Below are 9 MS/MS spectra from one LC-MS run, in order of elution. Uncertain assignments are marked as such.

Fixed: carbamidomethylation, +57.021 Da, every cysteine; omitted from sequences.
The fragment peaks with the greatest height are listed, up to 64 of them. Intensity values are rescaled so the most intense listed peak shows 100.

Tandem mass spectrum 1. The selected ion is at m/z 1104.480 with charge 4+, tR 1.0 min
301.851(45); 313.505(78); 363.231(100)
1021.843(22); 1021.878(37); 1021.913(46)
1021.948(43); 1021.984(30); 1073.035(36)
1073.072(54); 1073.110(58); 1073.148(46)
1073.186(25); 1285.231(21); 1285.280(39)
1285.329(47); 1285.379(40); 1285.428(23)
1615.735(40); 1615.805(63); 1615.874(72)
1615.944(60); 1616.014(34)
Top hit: unassigned

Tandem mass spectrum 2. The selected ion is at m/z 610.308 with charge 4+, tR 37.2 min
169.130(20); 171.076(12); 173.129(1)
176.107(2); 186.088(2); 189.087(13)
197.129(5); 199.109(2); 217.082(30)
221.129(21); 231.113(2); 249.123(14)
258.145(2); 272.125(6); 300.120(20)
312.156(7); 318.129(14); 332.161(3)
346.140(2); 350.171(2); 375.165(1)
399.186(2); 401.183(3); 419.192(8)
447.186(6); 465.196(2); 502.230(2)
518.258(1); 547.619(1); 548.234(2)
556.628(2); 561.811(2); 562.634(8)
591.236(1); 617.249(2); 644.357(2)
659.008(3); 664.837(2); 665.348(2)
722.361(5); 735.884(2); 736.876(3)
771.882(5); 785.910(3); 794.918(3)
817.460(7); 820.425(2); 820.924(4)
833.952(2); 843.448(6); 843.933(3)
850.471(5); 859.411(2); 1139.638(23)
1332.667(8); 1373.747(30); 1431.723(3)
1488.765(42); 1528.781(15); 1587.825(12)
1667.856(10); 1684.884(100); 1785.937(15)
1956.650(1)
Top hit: unassigned

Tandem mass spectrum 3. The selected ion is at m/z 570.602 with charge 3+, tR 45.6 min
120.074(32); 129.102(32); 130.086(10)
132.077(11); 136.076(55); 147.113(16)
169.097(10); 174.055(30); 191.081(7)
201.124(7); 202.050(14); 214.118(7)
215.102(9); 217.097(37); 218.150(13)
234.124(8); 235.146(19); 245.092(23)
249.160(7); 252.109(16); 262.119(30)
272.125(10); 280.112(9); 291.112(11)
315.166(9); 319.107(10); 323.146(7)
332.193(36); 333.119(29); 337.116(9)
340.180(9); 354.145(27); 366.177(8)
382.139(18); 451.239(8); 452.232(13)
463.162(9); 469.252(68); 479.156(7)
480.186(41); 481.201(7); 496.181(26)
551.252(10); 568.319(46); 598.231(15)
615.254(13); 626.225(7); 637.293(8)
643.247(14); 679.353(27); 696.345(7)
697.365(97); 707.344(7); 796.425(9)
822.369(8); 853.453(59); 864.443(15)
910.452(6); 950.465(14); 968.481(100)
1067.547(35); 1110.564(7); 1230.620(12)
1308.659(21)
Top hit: none found

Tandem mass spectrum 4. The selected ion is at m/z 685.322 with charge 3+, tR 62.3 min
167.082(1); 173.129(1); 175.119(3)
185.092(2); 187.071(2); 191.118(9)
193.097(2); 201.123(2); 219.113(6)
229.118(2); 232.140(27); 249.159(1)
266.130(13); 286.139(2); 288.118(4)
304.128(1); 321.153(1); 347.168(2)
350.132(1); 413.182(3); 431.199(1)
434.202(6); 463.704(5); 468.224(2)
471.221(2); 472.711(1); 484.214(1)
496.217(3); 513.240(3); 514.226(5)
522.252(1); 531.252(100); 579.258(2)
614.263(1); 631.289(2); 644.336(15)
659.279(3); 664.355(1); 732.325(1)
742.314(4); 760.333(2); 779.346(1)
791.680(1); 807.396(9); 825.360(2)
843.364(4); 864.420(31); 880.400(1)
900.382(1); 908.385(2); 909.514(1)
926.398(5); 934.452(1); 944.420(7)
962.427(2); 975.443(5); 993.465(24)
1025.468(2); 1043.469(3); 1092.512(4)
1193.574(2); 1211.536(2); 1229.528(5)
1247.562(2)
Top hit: unidentified

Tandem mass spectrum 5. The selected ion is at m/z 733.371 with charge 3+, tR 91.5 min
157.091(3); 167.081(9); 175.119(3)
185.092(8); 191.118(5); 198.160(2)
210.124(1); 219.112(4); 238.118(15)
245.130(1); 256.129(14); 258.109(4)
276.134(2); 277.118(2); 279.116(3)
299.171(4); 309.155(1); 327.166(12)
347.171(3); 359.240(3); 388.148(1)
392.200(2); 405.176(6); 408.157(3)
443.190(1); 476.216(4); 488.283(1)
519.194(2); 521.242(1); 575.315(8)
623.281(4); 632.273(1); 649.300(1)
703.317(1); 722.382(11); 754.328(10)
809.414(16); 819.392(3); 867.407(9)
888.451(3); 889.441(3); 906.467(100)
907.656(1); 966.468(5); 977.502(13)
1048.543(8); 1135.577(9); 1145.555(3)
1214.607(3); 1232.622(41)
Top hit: unknown

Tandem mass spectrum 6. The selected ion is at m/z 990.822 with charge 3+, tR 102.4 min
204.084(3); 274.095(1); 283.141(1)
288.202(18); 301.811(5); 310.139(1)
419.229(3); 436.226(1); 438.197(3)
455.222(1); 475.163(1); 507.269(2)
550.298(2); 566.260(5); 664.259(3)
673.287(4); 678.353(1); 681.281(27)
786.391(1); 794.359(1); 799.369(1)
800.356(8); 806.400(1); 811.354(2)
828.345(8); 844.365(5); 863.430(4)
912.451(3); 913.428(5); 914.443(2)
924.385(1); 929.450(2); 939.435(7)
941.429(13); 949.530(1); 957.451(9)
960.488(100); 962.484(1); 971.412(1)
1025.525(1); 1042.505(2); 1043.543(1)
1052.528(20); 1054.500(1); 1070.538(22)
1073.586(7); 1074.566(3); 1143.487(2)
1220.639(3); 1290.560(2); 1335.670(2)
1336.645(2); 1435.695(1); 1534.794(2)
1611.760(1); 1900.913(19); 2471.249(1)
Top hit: unassigned

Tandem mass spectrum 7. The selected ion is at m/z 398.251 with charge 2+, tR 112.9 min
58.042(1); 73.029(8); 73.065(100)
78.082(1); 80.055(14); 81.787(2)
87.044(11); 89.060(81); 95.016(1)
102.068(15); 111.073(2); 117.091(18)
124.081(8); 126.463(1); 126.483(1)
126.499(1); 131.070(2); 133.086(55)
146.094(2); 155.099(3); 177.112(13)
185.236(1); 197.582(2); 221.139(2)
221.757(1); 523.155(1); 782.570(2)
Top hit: unknown

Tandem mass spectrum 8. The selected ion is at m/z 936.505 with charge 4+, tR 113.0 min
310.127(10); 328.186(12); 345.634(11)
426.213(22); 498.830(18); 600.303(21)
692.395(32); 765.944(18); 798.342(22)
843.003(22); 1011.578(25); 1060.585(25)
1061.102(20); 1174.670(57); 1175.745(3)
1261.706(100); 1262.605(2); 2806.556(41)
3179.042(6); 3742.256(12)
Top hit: unidentified

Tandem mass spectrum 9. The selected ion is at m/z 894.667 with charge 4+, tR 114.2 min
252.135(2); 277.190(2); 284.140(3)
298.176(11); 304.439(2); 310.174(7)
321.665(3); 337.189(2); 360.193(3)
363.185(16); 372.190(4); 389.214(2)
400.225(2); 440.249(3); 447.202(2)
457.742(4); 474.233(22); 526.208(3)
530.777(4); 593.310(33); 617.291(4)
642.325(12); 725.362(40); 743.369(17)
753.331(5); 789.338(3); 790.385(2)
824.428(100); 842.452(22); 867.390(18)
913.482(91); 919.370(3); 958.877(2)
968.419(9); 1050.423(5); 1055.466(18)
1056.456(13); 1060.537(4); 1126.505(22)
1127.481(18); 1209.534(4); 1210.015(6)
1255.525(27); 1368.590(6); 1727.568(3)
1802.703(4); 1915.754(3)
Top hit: none found

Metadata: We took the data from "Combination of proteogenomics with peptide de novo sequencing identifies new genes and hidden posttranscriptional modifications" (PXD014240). The sample was obtained from Sordaria macrospora. Sample conditions: strain: R19027 (wild type); genotype: wild type; genome: PRJNA391581; material: mycelium; time: 7 days; medium: BMM liquid medium; method: trypsin digestion, pH 8. The proteins underwent trypsin digestion.